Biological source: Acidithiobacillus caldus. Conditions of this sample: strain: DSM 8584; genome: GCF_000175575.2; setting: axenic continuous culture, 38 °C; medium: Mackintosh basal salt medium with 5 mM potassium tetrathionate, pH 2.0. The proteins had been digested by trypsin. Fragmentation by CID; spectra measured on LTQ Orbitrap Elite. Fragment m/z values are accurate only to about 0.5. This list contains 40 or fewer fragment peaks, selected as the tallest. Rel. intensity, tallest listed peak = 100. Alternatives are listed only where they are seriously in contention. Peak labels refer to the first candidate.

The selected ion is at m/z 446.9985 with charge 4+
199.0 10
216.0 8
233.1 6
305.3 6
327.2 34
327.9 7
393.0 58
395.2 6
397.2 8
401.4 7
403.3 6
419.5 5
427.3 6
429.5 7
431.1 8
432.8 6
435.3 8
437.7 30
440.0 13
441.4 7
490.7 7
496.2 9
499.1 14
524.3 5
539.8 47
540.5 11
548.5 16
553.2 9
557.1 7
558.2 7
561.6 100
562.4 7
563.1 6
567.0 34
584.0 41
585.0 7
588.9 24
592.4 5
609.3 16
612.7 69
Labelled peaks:
m/z 327.2: y7^2
m/z 490.7: y10^2
m/z 540.5: y11^2
m/z 588.9: y12^2
m/z 393.0: y12^3
m/z 553.2: y16^3
m/z 496.2: b4
m/z 609.3: b5
m/z 567.0: b10^2
m/z 592.4: b5-NH3
Best candidate: KETHLPVIVDPSHAGGK
Match probability: 0.90
Not ruled out: -
PTMs: none; Molecular formula: C79H129N23O24; Precursor mass error: +3.8 ppm; Matched intensity: 30%; Precursor neutral mass: 1783.965 Da